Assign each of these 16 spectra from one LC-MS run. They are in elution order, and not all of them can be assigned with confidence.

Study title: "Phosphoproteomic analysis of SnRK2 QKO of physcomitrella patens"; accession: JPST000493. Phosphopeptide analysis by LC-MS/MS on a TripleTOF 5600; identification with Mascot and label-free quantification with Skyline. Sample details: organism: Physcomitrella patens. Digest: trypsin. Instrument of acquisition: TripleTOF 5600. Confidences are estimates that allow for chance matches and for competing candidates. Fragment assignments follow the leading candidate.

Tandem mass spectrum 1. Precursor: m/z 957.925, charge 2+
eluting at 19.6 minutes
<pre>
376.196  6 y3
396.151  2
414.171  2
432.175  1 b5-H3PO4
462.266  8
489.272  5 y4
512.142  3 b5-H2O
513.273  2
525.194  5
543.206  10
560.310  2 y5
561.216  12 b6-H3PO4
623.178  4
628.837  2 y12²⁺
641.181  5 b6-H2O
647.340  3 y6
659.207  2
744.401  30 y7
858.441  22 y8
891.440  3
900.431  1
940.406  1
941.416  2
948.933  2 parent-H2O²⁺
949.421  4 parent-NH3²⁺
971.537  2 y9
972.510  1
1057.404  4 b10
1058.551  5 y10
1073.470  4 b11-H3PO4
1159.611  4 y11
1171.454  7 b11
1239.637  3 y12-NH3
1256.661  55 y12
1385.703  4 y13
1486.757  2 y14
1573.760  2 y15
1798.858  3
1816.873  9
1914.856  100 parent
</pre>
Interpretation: S[Phospho]SSSTEPTSLNPSALSNR (45%); alternatively SS[Phospho]SSTEPTSLNPSALSNR (25%); alternatively SSS[Phospho]STEPTSLNPSALSNR (20%); alternatively SSSS[Phospho]TEPTSLNPSALSNR (5%)
These differ only in where the modification sits.

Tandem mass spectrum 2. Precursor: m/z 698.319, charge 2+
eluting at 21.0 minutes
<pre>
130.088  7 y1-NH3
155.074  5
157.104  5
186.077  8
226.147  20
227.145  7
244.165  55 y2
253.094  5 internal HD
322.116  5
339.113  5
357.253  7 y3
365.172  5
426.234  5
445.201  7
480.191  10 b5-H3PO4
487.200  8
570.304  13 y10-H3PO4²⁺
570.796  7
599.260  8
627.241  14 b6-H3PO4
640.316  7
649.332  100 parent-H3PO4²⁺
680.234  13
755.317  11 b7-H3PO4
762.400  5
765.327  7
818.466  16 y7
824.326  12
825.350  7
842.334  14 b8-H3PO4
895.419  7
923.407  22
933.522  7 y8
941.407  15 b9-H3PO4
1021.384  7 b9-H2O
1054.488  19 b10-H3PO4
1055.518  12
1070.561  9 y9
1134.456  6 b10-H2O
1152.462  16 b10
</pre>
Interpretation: TGS[Phospho]HDFQSVLPK (65%); alternatively T[Phospho]GSHDFQSVLPK (30%)
These differ only in where the modification sits.

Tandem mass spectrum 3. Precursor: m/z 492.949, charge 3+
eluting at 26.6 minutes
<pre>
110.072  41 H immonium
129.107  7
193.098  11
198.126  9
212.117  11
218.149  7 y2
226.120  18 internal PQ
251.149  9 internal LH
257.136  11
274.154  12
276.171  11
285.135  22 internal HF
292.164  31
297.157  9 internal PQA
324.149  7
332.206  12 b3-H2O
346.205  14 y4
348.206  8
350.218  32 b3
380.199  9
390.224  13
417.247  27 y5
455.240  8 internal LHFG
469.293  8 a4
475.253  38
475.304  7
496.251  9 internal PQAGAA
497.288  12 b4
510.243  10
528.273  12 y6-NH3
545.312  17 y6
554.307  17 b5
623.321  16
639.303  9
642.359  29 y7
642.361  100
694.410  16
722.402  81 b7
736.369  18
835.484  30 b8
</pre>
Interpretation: VLHFGPAIPQAGAAK (99%)
Mods: none; Residues whose order the peaks leave open: V1-H3, P6-A7, G12-A13, A14-K15

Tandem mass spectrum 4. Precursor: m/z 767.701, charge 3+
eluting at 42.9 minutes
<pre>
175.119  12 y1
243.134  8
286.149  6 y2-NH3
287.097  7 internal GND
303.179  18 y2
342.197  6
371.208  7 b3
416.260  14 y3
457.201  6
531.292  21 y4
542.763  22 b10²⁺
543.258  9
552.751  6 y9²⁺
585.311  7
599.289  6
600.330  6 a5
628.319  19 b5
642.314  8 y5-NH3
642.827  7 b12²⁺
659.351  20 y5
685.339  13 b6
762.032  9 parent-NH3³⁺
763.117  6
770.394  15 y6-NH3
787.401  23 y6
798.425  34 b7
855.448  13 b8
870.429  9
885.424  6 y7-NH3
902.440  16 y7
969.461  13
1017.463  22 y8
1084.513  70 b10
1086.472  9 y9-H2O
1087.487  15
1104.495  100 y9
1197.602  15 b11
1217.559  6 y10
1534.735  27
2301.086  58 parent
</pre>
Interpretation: VDRWAGLGNDISDDQQDIQR (99%)
Mods: none; Residues whose order the peaks leave open: V1-R3, W4-A5, N9-D10

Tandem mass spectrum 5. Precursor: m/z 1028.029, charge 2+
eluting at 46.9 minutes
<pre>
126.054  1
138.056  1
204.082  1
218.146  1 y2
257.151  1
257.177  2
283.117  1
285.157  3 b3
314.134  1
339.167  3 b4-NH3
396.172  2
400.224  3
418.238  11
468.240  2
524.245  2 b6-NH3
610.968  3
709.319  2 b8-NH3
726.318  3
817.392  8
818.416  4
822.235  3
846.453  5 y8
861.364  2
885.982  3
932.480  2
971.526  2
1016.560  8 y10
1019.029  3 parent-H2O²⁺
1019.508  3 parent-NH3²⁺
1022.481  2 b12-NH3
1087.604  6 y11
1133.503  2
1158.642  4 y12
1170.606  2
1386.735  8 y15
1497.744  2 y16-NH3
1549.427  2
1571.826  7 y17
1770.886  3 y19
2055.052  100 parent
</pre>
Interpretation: NGLAQGQGGNAAGIDEALTVAK (90%)
Mods: none; Residues whose order the peaks leave open: N1-L3, A4-Q5, G6-Q7, G8-N10, G13-I14, D15-V20, A21-K22

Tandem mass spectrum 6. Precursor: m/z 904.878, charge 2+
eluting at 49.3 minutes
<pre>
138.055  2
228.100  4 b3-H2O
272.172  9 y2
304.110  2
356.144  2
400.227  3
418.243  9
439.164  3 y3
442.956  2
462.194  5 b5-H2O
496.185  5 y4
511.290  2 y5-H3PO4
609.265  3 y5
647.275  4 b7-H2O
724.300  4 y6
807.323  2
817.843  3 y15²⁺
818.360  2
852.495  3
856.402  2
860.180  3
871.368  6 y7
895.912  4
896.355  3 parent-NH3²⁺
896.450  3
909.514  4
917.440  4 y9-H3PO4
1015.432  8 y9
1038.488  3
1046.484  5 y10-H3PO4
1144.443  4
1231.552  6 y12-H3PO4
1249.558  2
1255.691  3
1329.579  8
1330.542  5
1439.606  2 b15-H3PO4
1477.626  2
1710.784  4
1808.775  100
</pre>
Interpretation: SSASFGQEGSFDLGS[Phospho]PR (99%)
Mods: phosphorylation on S15; Residues whose order the peaks leave open: A3-E8, G9-S10, P16-R17

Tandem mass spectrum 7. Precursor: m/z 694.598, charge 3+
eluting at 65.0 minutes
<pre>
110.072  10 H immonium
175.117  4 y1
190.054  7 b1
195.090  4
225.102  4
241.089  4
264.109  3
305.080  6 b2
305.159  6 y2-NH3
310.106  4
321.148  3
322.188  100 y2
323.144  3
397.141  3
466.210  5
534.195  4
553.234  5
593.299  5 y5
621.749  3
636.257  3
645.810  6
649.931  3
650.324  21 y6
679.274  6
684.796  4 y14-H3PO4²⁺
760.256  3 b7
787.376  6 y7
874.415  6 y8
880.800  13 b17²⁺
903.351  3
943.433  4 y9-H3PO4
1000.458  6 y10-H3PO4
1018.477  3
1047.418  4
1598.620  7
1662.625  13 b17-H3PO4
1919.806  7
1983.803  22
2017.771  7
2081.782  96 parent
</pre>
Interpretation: [Acetyl]-M[Oxidation]DSSHGSSHGS[Phospho]SHGGVDFR (50%); alternatively [Acetyl]-M[Oxidation]DSSHGSS[Phospho]HGSSHGGVDFR (40%)
These differ only in where the modification sits.

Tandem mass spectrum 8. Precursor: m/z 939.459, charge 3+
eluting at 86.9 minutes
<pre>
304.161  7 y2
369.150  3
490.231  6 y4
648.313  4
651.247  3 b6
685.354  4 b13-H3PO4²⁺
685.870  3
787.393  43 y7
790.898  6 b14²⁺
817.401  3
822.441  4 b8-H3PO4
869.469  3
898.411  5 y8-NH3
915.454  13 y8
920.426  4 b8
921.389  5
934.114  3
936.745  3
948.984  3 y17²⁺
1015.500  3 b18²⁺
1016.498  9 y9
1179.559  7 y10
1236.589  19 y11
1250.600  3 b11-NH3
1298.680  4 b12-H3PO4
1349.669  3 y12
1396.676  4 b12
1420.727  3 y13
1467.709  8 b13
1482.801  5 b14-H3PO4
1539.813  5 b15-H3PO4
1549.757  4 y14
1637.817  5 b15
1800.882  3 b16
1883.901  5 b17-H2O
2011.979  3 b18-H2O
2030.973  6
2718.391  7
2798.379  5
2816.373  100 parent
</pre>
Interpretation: [Gln->pyro-Glu]-QSS[Phospho]TLALRPHLEALGYTQPTVGEER (35%); alternatively [Gln->pyro-Glu]-QS[Phospho]STLALRPHLEALGYTQPTVGEER (30%); alternatively [Gln->pyro-Glu]-QSST[Phospho]LALRPHLEALGYTQPTVGEER (30%)
These differ only in where the modification sits.

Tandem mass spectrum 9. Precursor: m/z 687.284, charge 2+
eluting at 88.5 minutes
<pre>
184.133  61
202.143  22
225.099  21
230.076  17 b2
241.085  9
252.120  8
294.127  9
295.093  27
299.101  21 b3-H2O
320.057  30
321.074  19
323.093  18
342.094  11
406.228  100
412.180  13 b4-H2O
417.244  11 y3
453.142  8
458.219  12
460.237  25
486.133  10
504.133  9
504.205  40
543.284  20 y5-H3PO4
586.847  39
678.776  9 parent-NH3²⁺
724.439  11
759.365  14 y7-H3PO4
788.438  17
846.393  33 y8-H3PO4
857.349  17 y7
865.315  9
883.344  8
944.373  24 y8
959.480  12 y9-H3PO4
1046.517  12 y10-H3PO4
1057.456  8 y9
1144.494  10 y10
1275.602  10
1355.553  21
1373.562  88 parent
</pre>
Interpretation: NDSLSSEGS[Phospho]LER (95%)
Mods: phosphorylation on S9; Residues whose order the peaks leave open: N1-D2, S6-S9, L10-R12

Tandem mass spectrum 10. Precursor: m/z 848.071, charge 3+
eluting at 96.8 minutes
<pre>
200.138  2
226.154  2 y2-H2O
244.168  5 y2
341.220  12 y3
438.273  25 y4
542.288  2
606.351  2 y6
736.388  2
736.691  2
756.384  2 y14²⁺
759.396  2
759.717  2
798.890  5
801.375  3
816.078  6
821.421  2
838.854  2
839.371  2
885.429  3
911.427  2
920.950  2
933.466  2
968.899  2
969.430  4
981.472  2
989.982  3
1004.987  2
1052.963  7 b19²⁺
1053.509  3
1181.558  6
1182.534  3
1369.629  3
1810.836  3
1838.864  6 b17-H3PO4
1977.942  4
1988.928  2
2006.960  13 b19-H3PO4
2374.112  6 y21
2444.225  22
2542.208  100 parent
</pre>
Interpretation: APSPERS[Phospho]PEPERAPEPEPAPPPK (55%); alternatively APS[Phospho]PERSPEPERAPEPEPAPPPK (35%)
These differ only in where the modification sits.

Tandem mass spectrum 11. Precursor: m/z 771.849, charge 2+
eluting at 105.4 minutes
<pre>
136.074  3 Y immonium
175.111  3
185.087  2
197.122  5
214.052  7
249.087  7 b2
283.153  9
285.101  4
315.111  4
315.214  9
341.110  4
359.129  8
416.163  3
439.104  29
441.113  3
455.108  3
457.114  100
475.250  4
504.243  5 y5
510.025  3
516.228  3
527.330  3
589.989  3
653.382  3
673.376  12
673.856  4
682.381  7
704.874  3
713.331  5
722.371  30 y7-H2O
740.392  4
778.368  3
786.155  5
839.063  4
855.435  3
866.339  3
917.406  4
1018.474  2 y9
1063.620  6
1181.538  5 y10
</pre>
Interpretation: TM[Oxidation]LYDYHVENGGK (90%)
Mods: oxidation on M2; Residues whose order the peaks leave open: T1-M2, D5-V8, E9-K13

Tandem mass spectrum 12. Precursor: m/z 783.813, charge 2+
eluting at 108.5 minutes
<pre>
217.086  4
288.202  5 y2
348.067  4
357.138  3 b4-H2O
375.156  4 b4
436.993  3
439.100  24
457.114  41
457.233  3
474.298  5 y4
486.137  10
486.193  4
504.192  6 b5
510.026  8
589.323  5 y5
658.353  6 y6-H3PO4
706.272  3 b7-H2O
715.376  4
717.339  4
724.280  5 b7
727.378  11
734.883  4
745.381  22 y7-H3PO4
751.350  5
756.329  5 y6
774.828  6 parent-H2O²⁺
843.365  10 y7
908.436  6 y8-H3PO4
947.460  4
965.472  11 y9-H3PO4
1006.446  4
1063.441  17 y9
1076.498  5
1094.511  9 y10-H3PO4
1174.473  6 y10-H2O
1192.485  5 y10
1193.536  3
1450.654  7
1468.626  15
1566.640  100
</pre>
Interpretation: ASSEEGYSS[Phospho]DSVLR (90%)
Mods: phosphorylation on S9; Residues whose order the peaks leave open: A1-E4, G6-Y7, S11-V12, L13-R14

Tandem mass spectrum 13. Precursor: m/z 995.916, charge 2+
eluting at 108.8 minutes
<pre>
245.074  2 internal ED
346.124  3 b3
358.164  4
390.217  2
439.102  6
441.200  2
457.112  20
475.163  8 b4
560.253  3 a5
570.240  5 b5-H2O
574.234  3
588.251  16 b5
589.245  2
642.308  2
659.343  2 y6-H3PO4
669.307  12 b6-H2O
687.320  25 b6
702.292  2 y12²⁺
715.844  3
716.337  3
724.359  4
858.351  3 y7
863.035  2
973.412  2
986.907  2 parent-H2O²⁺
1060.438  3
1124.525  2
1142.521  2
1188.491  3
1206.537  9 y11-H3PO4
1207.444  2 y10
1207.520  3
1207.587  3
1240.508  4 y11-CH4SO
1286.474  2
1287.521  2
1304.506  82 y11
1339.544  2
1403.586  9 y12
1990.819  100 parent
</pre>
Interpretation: TEDEIVPSM[Oxidation]DTQESS[Phospho]VK (45%); alternatively TEDEIVPSM[Oxidation]DTQES[Phospho]SVK (40%); alternatively anything else (15%)
These differ only in where the modification sits.

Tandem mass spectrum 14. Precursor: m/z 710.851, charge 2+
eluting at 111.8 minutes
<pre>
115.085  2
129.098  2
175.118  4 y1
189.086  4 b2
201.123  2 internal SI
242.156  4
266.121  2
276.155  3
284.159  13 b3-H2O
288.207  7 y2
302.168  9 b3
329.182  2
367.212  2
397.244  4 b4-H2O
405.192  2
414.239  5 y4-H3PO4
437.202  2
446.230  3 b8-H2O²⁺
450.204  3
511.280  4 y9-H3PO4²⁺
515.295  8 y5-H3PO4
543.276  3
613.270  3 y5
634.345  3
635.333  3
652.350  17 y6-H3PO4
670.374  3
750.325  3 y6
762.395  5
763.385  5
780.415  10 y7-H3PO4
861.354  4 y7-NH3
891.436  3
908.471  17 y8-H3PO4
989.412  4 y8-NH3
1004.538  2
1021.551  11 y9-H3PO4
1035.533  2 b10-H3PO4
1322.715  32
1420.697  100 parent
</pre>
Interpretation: TSILQQHTGS[Phospho]LR (90%); alternatively TSILQQHT[Phospho]GSLR (5%)
These differ only in where the modification sits.
Mods: phosphorylation on S10; Residues whose order the peaks leave open: T1-S2, L4-Q6, T8-S10

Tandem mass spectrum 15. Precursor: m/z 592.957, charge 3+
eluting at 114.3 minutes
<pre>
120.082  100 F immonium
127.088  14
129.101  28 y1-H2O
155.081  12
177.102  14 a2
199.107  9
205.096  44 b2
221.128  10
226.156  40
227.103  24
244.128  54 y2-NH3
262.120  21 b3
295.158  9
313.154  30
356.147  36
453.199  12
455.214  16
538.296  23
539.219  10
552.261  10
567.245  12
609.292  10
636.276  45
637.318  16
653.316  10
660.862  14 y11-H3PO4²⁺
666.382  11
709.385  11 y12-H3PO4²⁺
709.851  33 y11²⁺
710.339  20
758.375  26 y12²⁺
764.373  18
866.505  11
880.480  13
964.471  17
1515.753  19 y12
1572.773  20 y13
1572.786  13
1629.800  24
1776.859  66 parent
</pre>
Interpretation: GFGPGSRIIIT[Phospho]T[Phospho]RNK (25%); alternatively GFGPGS[Phospho]RIIIT[Phospho]TRNK (20%); alternatively GFGPGS[Phospho]RIIITT[Phospho]RNK (10%); alternatively anything else (45%)
These differ only in where the modification sits.

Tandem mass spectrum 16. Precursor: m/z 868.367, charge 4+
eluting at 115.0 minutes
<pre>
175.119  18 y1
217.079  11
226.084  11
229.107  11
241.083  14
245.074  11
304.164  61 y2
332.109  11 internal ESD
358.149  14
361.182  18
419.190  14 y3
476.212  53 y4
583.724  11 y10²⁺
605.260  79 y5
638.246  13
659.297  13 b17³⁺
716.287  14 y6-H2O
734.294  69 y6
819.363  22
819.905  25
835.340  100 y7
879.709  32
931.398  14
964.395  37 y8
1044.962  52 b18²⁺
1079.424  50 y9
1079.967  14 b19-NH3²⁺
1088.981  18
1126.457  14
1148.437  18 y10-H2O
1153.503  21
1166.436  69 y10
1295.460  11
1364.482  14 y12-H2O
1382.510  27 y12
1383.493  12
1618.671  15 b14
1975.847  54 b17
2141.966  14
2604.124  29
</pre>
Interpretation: NNEQNLHSEHEGTQIEDISESDETEEGDER (90%)
Mods: none; Residues whose order the peaks leave open: N1-Q14, I15-D17, S19-E20